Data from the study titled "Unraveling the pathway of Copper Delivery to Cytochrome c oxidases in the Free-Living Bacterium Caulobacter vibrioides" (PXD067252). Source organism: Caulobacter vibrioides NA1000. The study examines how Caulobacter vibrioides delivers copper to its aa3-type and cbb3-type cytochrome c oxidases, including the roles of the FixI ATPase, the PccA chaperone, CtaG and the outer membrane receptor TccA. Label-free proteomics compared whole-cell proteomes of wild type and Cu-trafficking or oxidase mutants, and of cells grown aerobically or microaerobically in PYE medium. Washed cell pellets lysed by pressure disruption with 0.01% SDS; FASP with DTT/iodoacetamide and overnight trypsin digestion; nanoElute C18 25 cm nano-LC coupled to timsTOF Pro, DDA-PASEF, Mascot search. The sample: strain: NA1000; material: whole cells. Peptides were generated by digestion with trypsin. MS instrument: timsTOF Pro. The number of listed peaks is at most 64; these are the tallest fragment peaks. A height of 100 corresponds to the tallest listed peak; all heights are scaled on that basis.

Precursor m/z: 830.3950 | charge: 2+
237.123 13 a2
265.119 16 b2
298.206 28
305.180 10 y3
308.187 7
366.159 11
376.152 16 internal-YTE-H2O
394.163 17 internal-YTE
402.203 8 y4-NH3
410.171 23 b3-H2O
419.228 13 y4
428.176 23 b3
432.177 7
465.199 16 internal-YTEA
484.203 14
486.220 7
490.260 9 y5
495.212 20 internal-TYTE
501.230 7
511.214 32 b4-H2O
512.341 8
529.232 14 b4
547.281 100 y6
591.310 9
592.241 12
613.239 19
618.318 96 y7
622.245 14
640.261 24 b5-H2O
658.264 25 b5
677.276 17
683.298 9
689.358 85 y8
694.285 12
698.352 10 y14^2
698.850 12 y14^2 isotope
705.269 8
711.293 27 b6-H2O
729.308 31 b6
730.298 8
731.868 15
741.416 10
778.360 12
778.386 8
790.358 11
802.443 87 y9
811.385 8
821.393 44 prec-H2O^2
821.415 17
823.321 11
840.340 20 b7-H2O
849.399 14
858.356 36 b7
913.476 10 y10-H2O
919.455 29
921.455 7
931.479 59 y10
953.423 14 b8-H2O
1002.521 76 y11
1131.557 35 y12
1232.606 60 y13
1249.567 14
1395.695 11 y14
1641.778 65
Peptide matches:
1. YTYTEAELAAGANTGK - 0.99
Mass error: -2.0 ppm | Cleavages seen: 12 of 15 | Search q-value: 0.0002 | From protein: Vitamin B12 receptor (CCNA_01826, A0A0H3C7I0) | Taxon: Caulobacter vibrioides | Observed mass: 1658.775 Da | Peptide ends: one end was not made by the enzyme